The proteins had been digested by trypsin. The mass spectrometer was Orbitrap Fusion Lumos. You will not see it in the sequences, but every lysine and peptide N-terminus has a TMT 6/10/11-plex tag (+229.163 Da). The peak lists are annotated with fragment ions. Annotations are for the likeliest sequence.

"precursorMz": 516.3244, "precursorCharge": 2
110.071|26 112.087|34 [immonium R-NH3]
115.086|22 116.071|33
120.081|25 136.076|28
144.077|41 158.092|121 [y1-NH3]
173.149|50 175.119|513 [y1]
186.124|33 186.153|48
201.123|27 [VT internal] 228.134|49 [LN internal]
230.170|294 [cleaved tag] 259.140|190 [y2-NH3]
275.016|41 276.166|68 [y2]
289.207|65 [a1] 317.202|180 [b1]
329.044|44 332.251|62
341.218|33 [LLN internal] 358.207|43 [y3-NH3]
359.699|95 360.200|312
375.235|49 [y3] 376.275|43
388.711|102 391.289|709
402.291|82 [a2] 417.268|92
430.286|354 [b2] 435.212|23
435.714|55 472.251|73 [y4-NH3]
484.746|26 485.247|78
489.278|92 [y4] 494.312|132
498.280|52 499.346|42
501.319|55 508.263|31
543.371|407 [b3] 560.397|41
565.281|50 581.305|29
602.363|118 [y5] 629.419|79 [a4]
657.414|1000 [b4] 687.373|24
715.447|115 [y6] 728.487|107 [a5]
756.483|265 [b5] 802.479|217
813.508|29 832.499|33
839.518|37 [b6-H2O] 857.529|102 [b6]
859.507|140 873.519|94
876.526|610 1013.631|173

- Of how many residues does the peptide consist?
  Its length is 7 residues.

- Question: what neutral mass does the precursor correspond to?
  The calculation (m/z − 1.00728) × 2 returns 1030.634 Da.

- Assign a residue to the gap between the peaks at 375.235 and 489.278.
  Observed 114.043, residue mass 114.043, matched to asparagine (N).

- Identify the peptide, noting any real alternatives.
  SLLNVTR
P(correct): 0.99

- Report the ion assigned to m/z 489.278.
  The ion y4 gives the peak at m/z 489.278; it corresponds to the last 4 residues (NVTR), charge 1+.

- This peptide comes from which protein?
  Protein PRRC1 (PRRC1, A0A8C0P9F8), residues 407 to 413.

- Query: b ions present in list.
  b1, b2, b3, b4, b5 and b6.

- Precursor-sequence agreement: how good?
  Referenced to the computed m/z of 516.3242, the error is +0.4 ppm.